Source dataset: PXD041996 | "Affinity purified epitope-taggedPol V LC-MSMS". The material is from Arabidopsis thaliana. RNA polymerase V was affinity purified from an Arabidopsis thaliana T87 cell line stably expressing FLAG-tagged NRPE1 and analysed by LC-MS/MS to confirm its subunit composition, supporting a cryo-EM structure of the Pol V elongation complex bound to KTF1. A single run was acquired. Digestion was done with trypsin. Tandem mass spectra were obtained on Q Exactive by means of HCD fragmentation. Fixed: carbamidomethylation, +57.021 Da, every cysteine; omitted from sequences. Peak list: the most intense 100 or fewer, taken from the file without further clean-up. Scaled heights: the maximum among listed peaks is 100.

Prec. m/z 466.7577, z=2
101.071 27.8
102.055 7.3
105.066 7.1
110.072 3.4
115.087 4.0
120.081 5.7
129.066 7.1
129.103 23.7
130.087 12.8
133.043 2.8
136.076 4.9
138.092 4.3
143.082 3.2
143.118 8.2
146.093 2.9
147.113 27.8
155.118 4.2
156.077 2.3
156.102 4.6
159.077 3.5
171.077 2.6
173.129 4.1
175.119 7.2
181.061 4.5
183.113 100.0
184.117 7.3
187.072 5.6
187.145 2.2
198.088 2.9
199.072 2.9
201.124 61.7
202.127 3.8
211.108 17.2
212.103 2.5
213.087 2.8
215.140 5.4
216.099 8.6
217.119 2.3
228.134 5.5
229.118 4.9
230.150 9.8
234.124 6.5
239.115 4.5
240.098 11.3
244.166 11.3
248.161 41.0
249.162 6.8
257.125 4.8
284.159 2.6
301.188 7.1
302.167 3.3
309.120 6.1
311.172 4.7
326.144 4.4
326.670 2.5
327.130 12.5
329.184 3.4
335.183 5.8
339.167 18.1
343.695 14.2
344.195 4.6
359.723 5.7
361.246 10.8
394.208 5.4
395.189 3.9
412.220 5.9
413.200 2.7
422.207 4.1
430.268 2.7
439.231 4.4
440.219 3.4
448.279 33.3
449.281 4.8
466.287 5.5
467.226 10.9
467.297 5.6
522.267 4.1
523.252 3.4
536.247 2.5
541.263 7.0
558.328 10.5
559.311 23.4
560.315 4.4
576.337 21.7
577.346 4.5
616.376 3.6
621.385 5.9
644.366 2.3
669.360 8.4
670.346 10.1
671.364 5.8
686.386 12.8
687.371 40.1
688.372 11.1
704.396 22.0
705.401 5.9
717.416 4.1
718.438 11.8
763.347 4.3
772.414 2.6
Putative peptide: EVQQSLTK
P(correct): 99%
Modifications: none; Formula: C39H69N11O15; Precursor error: +3.6 ppm; Intensity explained: 55%; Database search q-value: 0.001; Stretches of unproven order: E1-V2
Fragment matches: 147.113 is y1 +K; 248.161 is y2 +T; 361.246 is y3 +L; 448.279 is y4 +S; 576.337 is y5 +Q; 704.396 is y6 +Q; 229.118 is b2 +EV; 129.103 is y1-H2O; 130.087 is y1-NH3; 230.150 is y2-H2O; 430.268 is y4-H2O; 558.328 is y5-H2O; 559.311 is y5-NH3; 686.386 is y6-H2O; 687.371 is y6-NH3; 343.695 is y6-H2O(2+); 211.108 is b2-H2O; 339.167 is b3-H2O; 102.055 is a1; 201.124 is a2; 329.184 is a3; 187.145 is internal LT-CO; 198.088 is internal QS-H2O; 215.140 is internal LT; 216.099 is internal QS; 228.134 is internal VQ; 257.125 is internal QQ; 101.071 is imm. Q; 202.127 is a2 iso1; 249.162 is y2 iso1; 344.195 is y6-H2O(2+) iso1; 449.281 is y4 iso1; 560.315 is y5-NH3 iso1; 688.372 is y6-NH3 iso1; 705.401 is y6 iso1